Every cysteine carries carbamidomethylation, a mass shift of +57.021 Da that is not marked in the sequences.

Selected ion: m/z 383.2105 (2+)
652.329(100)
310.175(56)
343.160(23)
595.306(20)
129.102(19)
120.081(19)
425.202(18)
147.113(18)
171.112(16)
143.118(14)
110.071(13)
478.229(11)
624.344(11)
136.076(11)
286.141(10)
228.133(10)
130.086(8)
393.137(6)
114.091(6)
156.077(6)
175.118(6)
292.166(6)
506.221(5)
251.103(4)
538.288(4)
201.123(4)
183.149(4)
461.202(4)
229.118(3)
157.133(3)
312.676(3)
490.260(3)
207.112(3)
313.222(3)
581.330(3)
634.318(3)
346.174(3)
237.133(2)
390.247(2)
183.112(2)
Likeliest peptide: LGGIDYK, 99%
Modified residues: none | Formula: C35H56N8O11 | Precursor error: -0.5 ppm | Intensity explained: 74% | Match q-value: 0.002 | Cleavage: one end was not made by the enzyme | Stretches of unproven order: none
Assignments:
m/z 129.10: y1-H2O
m/z 130.09: y1-NH3
m/z 136.08: imm Y
m/z 143.12: a2
m/z 147.11: y1
m/z 171.11: b2
m/z 201.12: ID-CO internal
m/z 228.13: b3
m/z 229.12: ID internal
m/z 286.14: GID internal
m/z 292.17: y2-H2O
m/z 310.18: y2
m/z 343.16: GGID internal
m/z 425.20: y3
m/z 538.29: y4
m/z 595.31: y5
m/z 634.32: y6-H2O
m/z 652.33: y6

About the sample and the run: The instrument in this experiment was Orbitrap Fusion ETD; ions were fragmented by HCD. Material: synthetic peptides.